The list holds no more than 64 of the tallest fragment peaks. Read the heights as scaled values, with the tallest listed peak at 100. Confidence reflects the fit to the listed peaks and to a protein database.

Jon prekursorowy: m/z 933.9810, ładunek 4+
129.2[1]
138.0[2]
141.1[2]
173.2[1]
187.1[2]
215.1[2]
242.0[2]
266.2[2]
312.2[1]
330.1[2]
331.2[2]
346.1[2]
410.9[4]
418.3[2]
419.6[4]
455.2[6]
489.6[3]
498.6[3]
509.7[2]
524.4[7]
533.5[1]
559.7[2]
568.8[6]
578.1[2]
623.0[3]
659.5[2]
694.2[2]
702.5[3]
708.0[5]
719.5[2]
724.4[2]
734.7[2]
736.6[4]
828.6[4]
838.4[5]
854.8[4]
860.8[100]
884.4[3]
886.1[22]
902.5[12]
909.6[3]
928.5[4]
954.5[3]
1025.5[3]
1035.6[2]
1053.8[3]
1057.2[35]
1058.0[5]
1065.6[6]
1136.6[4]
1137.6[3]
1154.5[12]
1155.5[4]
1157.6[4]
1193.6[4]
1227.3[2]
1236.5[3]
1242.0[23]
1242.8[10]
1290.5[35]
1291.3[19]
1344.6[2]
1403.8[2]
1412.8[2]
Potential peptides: {"(+42.01)-SKGPGPGGSAASSAPPAATAQVLQAQPEKPQHYTYLK": 0.90}
Modified residues: acetylation on the N-terminus
Chemical formula: C165H258N46O53
Precursor error: +1.1 ppm
Bond coverage: 8 of 36
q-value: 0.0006
Species: Mus musculus
Identified fragments: y23^3+ = 860.8 | y23^2+ = 1290.5 | y22^2+ = 1242.0 | b14 = 1154.5 | y4 = 524.4 | b13-H2O = 1065.6 | b11^2+ = 455.2 | b10 = 838.4 | b14 iso1 = 1155.5 | y20^2+ = 1157.6 | b14-H2O = 1136.6 | y24^3+ = 884.4 | b11 = 909.6 | y11^2+ = 702.5

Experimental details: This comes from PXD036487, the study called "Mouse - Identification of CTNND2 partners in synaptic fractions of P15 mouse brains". The material is from Mus musculus. Sample conditions: strain: Swiss; material: brain synaptic membrane fraction; time: postnatal day 15. Enzyme: trypsin. How were the spectra acquired? On Orbitrap Fusion, using HCD. The fragment scans are low resolution (about ±0.5 m/z).